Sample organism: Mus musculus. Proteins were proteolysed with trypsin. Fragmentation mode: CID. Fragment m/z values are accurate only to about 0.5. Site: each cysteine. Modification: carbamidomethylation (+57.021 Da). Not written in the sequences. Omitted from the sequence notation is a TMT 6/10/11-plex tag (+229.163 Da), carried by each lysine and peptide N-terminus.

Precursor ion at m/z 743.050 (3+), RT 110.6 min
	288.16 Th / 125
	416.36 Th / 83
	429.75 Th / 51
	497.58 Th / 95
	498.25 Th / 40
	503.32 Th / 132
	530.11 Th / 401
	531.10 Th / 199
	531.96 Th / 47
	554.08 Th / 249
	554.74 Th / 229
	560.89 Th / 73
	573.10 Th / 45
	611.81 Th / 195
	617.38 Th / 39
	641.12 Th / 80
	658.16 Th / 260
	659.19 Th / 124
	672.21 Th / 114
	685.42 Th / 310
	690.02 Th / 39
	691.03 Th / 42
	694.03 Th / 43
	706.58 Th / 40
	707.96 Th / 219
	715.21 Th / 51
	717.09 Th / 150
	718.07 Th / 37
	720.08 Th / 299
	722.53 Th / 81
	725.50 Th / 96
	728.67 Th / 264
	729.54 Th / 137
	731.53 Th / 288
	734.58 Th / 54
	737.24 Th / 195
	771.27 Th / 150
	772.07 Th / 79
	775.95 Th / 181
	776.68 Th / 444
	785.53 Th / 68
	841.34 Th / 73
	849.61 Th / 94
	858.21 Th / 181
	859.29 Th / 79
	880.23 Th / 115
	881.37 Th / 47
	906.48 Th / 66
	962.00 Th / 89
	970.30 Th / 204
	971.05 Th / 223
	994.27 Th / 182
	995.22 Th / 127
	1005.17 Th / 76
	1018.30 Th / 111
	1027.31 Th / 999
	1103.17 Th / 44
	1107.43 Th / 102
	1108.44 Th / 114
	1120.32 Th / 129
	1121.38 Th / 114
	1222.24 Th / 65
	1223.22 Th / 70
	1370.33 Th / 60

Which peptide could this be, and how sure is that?
TAEWYNIDFSLQNQLR
Confidence in the match: 99%

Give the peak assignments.
288.16 y_2 | 429.75 y_7^2 | 497.58 b_6^2 | 503.32 y_8^2 | 530.11 y_4 | 554.08 b_7^2 | 560.89 y_9^2 | 611.81 b_8^2 | 617.38 y_10^2 | 641.12 y_5-NH3 | 658.16 y_5 | 659.19 y_5 13C | 685.42 b_9^2 | 717.09 b_4 | 718.07 b_4 13C | 728.67 b_10^2 | 737.24 parent-H2O^3 | 771.27 y_6 | 776.68 b_11-H2O^2 | 841.34 y_7-NH3 | 849.61 b_12^2 | 858.21 y_7 | 859.29 y_7 13C | 880.23 b_5 | 881.37 b_5 13C | 906.48 b_13^2 | 970.30 b_14^2 | 994.27 b_6 | 995.22 b_6 13C | 1027.31 b_15^2 | 1107.43 b_7 | 1120.32 y_9 | 1121.38 y_9 13C

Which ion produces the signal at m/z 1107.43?
What appears at m/z 1107.43 is b_7, namely the first 7 residues (TAEWYNI), charge 1+.